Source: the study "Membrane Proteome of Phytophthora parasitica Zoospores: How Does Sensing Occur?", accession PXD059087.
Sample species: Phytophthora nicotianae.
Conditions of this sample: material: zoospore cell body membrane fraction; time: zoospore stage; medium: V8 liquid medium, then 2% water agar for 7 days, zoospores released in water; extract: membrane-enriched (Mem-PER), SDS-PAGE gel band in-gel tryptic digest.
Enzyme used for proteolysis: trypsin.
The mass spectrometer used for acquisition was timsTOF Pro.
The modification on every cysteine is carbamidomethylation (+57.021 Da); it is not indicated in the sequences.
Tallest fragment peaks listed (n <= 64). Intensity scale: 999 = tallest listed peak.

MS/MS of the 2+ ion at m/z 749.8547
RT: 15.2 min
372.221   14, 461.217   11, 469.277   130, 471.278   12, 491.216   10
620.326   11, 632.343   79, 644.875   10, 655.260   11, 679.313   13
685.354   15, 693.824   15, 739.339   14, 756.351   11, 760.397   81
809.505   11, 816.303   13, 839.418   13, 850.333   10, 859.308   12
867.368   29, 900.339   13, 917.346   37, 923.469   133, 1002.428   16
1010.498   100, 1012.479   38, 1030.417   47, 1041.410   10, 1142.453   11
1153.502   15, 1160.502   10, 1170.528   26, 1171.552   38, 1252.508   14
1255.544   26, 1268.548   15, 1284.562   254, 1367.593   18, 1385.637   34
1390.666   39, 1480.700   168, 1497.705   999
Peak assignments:
372.22,y4
469.28,y5
632.34,y6
760.40,y7
850.33,b7-NH3
867.37,b7
923.47,y8
1010.50,y9
1030.42,b8
1153.50,y10-NH3
1170.53,y10
1255.54,b11
1284.56,y11
1367.59,y12-H2O
1385.64,y12
Potential peptides:
  LTNCSYQYPGAPK (confidence 99%)
Modified residues: only the fixed ones; Elemental formula: C66H99N17O21S; Monoisotopic mass: 1497.6922 Da; Bonds covered: 10 of 12; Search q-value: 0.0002